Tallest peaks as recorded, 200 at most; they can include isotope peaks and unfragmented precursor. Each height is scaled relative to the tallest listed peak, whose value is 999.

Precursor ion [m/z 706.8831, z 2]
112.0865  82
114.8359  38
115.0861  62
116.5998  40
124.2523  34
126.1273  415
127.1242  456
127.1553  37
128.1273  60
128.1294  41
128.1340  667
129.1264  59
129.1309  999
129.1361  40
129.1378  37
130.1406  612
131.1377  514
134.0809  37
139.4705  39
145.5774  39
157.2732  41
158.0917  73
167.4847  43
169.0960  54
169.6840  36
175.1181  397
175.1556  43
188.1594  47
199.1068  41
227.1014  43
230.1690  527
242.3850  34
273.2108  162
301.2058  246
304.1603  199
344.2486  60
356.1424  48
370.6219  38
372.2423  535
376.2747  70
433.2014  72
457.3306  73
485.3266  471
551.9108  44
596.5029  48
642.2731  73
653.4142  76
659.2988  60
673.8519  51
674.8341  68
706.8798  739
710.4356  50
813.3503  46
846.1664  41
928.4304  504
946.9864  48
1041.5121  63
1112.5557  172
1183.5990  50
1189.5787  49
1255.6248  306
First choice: [TMT6plex]-AALPATPEEER
Confidence in the match: high, 99%
Formula: C58[13C]4H102N15[15N]O21
Theoretical neutral mass: 1411.7510 Da
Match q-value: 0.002
Protein: NADH:ubiquinone reductase (non-electrogenic) (CHLRE_19g750547v5, A0A2K3CNE3)
Taxon: Chlamydomonas reinhardtii
Annotated peaks:
- 175.1181: y1
- 304.1603: y2
- 433.2014: y3
- 659.2988: y5
- 928.4304: y8
- 1041.5121: y9
- 1112.5557: y10
- 301.2058: b1
- 372.2423: b2
- 485.3266: b3
- 653.4142: b5
- 158.0917: y1-NH3
- 642.2731: y5-NH3
- 273.2108: a1
- 344.2486: a2
- 457.3306: a3
- 706.8798: precursor 2+
- 169.0960: internal PA
- 199.1068: internal TP
- 227.1014: internal PE
- 356.1424: internal PEE
- 112.0865: R-NH3 immonium
- 230.1690: cleaved tag
- 126.1273: reporter
- 127.1242: reporter
- 128.1273: reporter
- 128.1294: reporter
- 128.1340: reporter
- 129.1264: reporter
- 129.1309: reporter
- 129.1361: reporter
- 129.1378: reporter
- 130.1406: reporter
- 131.1377: reporter

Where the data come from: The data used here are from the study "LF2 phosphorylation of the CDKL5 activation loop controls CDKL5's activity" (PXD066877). Sample source (organism): Chlamydomonas reinhardtii. Sample details: method: TMT 6-plex, Q Exactive Plus. Protease for the digest: trypsin. Precursor fragmentation: HCD.